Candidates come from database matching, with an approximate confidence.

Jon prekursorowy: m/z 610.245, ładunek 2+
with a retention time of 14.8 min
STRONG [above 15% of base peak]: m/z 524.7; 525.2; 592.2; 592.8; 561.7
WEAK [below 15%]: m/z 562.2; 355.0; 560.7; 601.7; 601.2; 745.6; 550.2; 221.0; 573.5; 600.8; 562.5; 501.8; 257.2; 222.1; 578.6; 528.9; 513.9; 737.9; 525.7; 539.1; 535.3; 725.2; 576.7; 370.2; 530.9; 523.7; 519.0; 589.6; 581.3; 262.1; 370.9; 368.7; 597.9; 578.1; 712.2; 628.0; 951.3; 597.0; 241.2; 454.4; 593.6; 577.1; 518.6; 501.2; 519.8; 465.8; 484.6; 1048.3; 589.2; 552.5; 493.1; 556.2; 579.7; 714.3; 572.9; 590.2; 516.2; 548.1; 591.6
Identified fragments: 241.2 is a3; 262.1 is y2; 524.7 is y9²⁺; 601.2 is parent-H2O²⁺; 712.2 is b7; 725.2 is y6; 951.3 is y8
Peptide: GNPPEC[Carbamidomethyl]GMDSR (probable)
Modified residues: carbamidomethylation on C6
Formula: C46H74N16O19S2
Theoretical neutral mass: 1218.4758 Da
Matched intensity: 28%
Measured neutral mass: 1218.475 Da
Residues whose order the peaks leave open: G1-N2, P4-E5, C6-G7, M8-D9, S10-R11

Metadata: Species sampled: Mus musculus. Experimental condition: material: retina. The proteins were cleaved with trypsin. MS2 spectra: CID, acquired on Orbitrap Eclipse. The fragment scans are low resolution (about ±0.5 m/z).